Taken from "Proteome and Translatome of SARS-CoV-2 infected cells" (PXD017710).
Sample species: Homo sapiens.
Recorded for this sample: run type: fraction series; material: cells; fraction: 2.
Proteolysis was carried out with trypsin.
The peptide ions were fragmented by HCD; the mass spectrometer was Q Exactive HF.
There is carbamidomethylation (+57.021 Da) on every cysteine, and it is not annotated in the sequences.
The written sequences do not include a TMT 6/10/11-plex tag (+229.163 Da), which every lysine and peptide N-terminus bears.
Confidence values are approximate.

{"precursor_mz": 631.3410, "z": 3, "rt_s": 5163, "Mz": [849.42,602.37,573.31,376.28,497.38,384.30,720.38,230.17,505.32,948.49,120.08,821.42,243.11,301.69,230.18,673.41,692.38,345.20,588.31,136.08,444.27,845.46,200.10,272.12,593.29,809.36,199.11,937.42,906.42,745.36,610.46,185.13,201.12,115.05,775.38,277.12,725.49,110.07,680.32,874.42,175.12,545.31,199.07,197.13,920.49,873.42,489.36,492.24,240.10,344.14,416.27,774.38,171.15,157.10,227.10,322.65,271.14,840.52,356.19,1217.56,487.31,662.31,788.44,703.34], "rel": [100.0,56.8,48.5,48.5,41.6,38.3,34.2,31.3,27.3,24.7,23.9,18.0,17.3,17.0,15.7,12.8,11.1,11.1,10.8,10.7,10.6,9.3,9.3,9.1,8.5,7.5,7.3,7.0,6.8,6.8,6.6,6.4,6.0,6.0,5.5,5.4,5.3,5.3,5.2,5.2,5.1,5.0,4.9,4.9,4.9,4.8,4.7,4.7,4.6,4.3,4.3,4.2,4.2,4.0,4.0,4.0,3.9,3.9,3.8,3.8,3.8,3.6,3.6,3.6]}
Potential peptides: {"DVEFEVVGDAPEK": 0.99}
Mods: only the fixed ones; Elemental formula: C79[13C]8H136N16[15N]2O28; Calculated monoisotopic mass: 1890.9981 Da; Precursor error: +1.6 ppm; Precursor neutral mass: 1891.001 Da
Identified fragments: 120.08 imm F, 157.10 int VG, 199.11 int PE-CO, 227.10 int PE, 230.17 tag ion, 272.12 int VGD, 277.12 int EF, 301.69 y3^2, 345.20 b1, 376.28 y1, 416.27 a2, 444.27 b2, 487.31 y2-H2O, 505.32 y2, 545.31 a3, 573.31 b3, 602.37 y3, 673.41 y4, 692.38 a4, 720.38 b4, 788.44 y5, 821.42 a5, 845.46 y6, 849.42 b5, 920.49 a6, 948.49 b6